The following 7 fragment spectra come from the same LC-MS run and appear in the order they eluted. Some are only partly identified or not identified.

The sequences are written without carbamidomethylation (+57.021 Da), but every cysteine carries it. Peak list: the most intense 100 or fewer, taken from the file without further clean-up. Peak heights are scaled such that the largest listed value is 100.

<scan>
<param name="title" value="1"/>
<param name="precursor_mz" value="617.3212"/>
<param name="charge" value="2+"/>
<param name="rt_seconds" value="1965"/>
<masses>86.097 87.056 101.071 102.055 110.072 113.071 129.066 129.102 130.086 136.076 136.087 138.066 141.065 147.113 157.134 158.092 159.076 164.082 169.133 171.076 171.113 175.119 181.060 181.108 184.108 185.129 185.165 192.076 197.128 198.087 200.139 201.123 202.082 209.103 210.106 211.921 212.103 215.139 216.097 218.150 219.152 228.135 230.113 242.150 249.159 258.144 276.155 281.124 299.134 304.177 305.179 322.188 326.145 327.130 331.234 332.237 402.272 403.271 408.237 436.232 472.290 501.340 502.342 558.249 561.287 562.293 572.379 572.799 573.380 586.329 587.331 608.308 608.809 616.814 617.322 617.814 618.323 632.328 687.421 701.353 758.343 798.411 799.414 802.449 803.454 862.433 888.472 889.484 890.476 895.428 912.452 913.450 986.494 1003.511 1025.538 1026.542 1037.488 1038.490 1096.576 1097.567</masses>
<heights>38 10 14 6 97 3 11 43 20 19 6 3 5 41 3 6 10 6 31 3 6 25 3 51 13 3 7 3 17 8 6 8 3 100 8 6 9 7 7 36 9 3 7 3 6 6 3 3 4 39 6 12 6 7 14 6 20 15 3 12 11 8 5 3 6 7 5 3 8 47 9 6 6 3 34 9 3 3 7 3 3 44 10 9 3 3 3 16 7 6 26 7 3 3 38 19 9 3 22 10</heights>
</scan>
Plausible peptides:
1) AGTNSDNAVALAK isolated at M+2, 0.99
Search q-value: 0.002 | Order taken from the database: A1-G2, S5-N7
Ions assigned: 86.097 = immonium L/I, 87.056 = immonium N, 101.071 = a2, 129.066 = b2, 129.102 = y1-H2O, 130.086 = y1-NH3, 147.113 = y1, 200.139 = y2-H2O, 201.123 = y2-NH3, 212.103 = b3-H2O, 218.150 = y2, 219.152 = y2 isotope, 230.113 = b3, 242.150 = internal AVA, 326.145 = b4-H2O, 327.130 = b4-NH3, 331.234 = y3, 332.237 = y3 isotope, 402.272 = y4, 436.232 = y9-NH3++, 501.340 = y5, 502.342 = y5 isotope, 572.379 = y6, 573.380 = y6 isotope, 888.472 = y9

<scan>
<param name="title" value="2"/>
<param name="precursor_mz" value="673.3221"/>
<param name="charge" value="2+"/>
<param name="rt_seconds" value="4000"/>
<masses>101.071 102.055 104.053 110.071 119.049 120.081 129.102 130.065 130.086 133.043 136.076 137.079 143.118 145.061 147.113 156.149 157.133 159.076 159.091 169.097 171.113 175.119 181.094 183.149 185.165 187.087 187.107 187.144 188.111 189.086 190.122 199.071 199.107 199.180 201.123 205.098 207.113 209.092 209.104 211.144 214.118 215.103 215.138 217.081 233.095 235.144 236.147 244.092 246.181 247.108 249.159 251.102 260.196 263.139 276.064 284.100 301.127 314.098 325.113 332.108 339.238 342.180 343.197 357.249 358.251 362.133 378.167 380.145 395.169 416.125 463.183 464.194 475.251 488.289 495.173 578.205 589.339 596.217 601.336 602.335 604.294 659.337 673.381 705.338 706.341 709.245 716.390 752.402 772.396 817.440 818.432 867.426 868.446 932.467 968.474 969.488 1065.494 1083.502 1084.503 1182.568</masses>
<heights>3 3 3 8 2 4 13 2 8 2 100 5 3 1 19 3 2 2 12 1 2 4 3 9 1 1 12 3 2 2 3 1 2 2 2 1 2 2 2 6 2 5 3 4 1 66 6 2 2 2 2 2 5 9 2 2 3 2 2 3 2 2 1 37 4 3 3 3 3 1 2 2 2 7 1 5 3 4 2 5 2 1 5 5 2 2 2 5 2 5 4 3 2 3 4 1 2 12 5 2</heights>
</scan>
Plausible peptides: no peptide assigned

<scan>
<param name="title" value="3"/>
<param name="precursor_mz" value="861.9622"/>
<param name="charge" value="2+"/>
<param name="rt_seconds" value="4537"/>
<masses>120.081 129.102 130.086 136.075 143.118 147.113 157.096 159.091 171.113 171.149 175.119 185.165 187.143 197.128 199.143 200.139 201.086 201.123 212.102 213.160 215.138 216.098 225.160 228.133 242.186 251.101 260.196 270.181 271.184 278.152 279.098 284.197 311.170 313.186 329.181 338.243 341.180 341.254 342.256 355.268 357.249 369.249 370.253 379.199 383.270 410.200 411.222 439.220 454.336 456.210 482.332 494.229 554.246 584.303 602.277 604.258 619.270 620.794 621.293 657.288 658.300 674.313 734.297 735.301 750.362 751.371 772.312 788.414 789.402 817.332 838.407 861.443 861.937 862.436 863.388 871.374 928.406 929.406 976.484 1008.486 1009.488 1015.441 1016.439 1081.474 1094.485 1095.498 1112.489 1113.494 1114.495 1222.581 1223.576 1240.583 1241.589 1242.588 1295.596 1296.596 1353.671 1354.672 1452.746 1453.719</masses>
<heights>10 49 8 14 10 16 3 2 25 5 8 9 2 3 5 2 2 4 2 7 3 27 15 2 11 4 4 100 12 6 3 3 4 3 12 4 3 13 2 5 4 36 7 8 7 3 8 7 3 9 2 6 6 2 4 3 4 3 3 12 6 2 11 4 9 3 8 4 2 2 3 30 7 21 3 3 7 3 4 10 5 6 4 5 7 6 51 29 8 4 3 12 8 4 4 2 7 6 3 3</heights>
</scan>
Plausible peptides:
1) GLVVIKPSGVDYDTMK isolated at M+1, 0.99
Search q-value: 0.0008 | Order taken from the database: G1-L2
Ions assigned: 129.102 = y1-H2O, 130.086 = y1-NH3, 136.075 = immonium Y, 143.118 = a2, 147.113 = y1, 157.096 = internal GV, 171.113 = b2, 171.149 = internal VV-CO, 185.165 = internal LV-CO, 199.143 = internal VV, 213.160 = internal LV, 242.186 = a3, 251.101 = internal DY-CO, 270.181 = b3, 271.184 = b3 isotope, 278.152 = y2, 279.098 = internal DY, 313.186 = internal KPS, 341.180 = internal PSGV, 341.254 = a4, 342.256 = a4 isotope, 369.249 = b4, 370.253 = b4 isotope, 379.199 = y3, 454.336 = a5, 456.210 = internal PSGVD, 482.332 = b5, 494.229 = y4, 619.270 = internal PSGVDY, 620.794 = y11++, 621.293 = y11++ isotope, 657.288 = y5, 772.312 = y6, 788.414 = b15++, 871.374 = y7, 928.406 = y8, 929.406 = y8 isotope, 1015.441 = y9, 1016.439 = y9 isotope, 1094.485 = y10-H2O, 1112.489 = y10, 1113.494 = y10 isotope, 1114.495 = y10 2nd isotope, 1222.581 = y11-H2O, 1223.576 = y11-H2O isotope, 1240.583 = y11, 1241.589 = y11 isotope, 1242.588 = y11 2nd isotope, 1353.671 = y12, 1354.672 = y12 isotope, 1452.746 = y13

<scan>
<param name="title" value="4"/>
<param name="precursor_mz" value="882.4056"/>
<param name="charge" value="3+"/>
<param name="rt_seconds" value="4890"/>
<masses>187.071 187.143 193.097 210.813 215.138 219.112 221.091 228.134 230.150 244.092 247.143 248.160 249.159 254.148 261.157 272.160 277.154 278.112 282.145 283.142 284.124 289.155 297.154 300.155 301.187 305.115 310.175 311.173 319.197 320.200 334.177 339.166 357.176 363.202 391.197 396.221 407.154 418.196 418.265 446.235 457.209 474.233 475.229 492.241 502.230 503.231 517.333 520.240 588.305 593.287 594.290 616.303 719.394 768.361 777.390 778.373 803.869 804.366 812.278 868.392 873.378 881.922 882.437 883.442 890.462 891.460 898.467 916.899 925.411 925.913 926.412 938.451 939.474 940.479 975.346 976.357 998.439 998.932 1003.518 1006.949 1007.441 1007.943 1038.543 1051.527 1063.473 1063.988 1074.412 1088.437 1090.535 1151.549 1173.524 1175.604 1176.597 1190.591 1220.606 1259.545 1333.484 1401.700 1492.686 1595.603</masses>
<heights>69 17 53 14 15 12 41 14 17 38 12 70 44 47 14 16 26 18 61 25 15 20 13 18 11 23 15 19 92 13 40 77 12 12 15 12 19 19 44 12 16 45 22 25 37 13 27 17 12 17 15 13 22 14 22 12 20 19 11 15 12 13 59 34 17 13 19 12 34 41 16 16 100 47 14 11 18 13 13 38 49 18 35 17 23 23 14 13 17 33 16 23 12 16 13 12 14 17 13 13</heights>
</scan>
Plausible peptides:
1) N(+0.98)GIGYLYNEQSDDHVGYSDVVATK, 0.60
2) NGIGYLYN(+0.98)EQSDDHVGYSDVVATK, 0.20
3) NGIGYLYNEQ(+0.98)SDDHVGYSDVVATK, 0.05
Ions assigned (first sequence): 228.134 = internal GIG, 230.150 = y2-H2O, 248.160 = y2, 254.148 = internal VAT-H2O, 272.160 = internal VAT, 301.187 = y3-H2O, 319.197 = y3, 320.200 = y3 isotope, 334.177 = internal IGY, 391.197 = internal LYN, 407.154 = internal YNE, 418.265 = y4, 517.333 = y5, 520.240 = internal LYNE, 588.305 = y11++, 719.394 = y7, 873.378 = b16-H2O++, 939.474 = y9, 940.479 = y9 isotope, 1038.543 = y10, 1175.604 = y11, 1492.686 = y14

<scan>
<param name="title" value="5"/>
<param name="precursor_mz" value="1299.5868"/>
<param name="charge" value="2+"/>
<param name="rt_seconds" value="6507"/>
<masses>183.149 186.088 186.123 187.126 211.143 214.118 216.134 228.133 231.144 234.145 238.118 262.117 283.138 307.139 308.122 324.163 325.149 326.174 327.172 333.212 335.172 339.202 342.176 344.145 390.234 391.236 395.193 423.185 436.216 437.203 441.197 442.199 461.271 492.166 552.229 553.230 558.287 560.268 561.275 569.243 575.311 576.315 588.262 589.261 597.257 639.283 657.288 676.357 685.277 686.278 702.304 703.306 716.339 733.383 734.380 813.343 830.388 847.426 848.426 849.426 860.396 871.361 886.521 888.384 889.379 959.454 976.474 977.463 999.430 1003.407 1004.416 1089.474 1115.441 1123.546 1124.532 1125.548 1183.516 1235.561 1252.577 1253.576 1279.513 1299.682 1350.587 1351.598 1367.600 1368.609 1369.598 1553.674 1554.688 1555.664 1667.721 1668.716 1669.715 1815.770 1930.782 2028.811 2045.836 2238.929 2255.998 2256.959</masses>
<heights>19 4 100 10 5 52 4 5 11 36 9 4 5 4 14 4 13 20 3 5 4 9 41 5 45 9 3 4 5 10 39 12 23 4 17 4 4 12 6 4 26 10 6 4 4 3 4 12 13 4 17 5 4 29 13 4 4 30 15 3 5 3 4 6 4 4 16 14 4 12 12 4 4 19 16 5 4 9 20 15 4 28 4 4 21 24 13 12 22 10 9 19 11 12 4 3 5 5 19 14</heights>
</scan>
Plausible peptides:
1) NVQPLDDFN(+0.98)WDEFENGTNAGVSK isolated at M+1, 0.85
Order taken from the database: N1-V2, P4-L5, S22-K23
Ions assigned: 183.149 = internal PL-CO, 186.088 = internal NA, 186.123 = a2, 187.126 = a2 isotope, 211.143 = internal PL, 214.118 = b2, 216.134 = y2-H2O, 228.133 = internal VQ, 234.145 = y2, 324.163 = b3-H2O, 325.149 = b3-NH3, 333.212 = y3, 339.202 = internal QPL, 342.176 = b3, 344.145 = internal LDD, 390.234 = y4, 391.236 = y4 isotope, 441.197 = internal PLDD, 442.199 = internal PLDD isotope, 461.271 = y5, 558.287 = y6-NH3, 575.311 = y6, 576.315 = y6 isotope, 588.262 = internal PLDDF, 589.261 = internal PLDDF isotope, 676.357 = y7, 733.383 = y8, 734.380 = y8 isotope, 830.388 = y9-NH3, 847.426 = y9, 848.426 = y9 isotope, 849.426 = y9 2nd isotope, 959.454 = y10-NH3, 976.474 = y10, 1123.546 = y11, 1183.516 = y21-H2O++, 1235.561 = y12-NH3, 1252.577 = y12, 1253.576 = y12 isotope, 1350.587 = y13-NH3, 1351.598 = y13-NH3 isotope, 1367.600 = y13, 1368.609 = y13 isotope, 1553.674 = y14, 1554.688 = y14 isotope, 1668.716 = y15, 1669.715 = y15 isotope, 1815.770 = y16, 1930.782 = y17, 2028.811 = y18-NH3, 2045.836 = y18, 2238.929 = y20-NH3, 2255.998 = y20

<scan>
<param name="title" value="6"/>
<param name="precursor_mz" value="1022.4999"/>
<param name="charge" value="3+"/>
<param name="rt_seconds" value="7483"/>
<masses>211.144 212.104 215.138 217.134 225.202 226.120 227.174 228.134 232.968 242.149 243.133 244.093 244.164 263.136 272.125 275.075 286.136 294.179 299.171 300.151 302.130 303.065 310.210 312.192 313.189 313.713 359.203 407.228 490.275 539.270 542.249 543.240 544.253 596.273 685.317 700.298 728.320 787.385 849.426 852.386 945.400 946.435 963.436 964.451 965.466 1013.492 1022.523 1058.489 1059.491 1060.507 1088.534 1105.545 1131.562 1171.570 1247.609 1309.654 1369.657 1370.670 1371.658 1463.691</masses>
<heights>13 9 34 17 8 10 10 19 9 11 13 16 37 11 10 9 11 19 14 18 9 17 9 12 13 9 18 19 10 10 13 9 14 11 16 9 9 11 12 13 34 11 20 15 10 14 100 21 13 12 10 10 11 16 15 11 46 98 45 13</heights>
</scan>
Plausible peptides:
1) SDVMTSYALLAADQNLPTILMEYDYPK isolated at M+3, 0.90
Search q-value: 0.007 | Order taken from the database: S1-V3, M4-L16, P17-T18, M21-E22, Y23-D24, P26-K27
Ions assigned: 244.164 = y2, 294.179 = internal LPT-H2O, 302.130 = b3, 312.192 = internal LPT, 407.228 = y3, 685.317 = y5, 945.400 = y7, 1058.489 = y8, 1059.491 = y8 isotope, 1131.562 = y20-NH3++, 1171.570 = y9, 1369.657 = y11, 1370.670 = y11 isotope

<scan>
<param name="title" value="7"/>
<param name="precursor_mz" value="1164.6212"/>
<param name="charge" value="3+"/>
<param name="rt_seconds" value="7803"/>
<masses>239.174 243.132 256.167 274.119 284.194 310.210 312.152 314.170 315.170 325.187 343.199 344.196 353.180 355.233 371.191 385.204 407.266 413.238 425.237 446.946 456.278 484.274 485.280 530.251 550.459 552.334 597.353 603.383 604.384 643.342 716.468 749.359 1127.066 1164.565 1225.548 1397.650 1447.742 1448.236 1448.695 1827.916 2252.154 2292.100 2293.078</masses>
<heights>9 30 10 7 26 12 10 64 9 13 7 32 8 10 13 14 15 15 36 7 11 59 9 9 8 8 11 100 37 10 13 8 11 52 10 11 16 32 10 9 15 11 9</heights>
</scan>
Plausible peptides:
1) AVLEALPVIDFAPDVIHCNDWQTGLLPVFLK isolated at M+1, 0.90
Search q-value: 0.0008 | Order taken from the database: A1-L3, P7-A12, P13-I16, H17-L25, P27-V28, F29-K31
Ions assigned: 284.194 = b3, 310.210 = internal LPV, 312.152 = internal PDV, 314.170 = internal LEA, 315.170 = internal LEA isotope, 344.196 = internal PVF, 407.266 = y3, 413.238 = b4, 425.237 = internal PVID, 456.278 = a5, 484.274 = b5, 485.280 = b5 isotope, 597.353 = b6, 603.383 = y5, 604.384 = y5 isotope, 643.342 = internal PVIDFA, 716.468 = y6, 1447.742 = y25++, 1448.236 = y25++ isotope, 1827.916 = y15, 2252.154 = y19

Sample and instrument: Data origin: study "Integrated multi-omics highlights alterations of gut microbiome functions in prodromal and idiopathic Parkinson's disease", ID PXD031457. Fecal proteins reduced (DTT), alkylated (iodoacetamide), SP3 bead clean-up, trypsin digestion, two peptide elution fractions; nanoLC on Acclaim PepMap C18 coupled via TriVersa NanoMate to Q Exactive HF, full MS 350-1550 m/z at 120,000 resolution, label-free. Enzymatic digestion was performed using trypsin. Spectrometer: Q Exactive HF.